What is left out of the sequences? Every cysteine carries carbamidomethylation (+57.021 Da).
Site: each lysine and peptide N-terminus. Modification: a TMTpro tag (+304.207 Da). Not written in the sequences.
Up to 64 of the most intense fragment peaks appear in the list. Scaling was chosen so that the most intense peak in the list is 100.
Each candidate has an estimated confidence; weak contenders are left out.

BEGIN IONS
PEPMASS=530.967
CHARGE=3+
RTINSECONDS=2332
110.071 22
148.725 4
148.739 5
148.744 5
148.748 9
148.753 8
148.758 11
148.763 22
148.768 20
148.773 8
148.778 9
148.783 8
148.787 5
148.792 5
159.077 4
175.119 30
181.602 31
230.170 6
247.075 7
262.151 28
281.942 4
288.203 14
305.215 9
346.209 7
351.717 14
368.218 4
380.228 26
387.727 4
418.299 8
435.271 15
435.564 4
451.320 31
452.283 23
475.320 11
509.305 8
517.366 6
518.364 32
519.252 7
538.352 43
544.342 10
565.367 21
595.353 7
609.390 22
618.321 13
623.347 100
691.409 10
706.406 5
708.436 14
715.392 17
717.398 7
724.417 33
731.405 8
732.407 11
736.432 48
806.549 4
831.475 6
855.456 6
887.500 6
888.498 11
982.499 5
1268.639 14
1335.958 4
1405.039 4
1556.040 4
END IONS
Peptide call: FGNLMDASK
Confidence: very strong
Monoisotopic mass: 1589.8733 Da
Explained intensity: 39%
Cleavages seen: 8 of 8
Protein match: Phosphoglucomutase-1 (Pgm1, Q9D0F9)
Location: 362-370
Taxon: Mus musculus
Precursor neutral mass: 1589.879 Da
Fragment assignments: y1 at 451.320, y2 at 538.352, y3 at 609.390, y4 at 724.417, y5 at 855.456, b1 at 452.283, b2 at 509.305, b3 at 623.347, b4 at 736.432, b6 at 982.499, y4-H2O at 706.406, a3 at 595.353, a4 at 708.436, intact tag at 305.215

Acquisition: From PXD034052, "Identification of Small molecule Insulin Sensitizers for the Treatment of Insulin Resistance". The biological material was derived from Mus musculus. The study develops a luminescence-based high-throughput assay for GLUT4 translocation and identifies a small-molecule insulin sensitizer that acts through Unc119 proteins, independently of PPAR. Proteomics samples were TMTpro 16-plex labelled, pooled and fractionated, so each run holds a mix of conditions. Reduction, alkylation, SP3 cleanup, trypsin/Lys-C digestion, TMTpro-16plex labelling, pooling, basic pH reverse-phase fractionation (24 fractions, 12 analysed), stage-tip desalting, LC-MS/MS on Orbitrap Eclipse. The sample: multiplex: pooled TMTpro-16plex channels of mixed experimental conditions. The proteins had been digested by trypsin. MS instrument: Orbitrap Eclipse | fragmentation: HCD.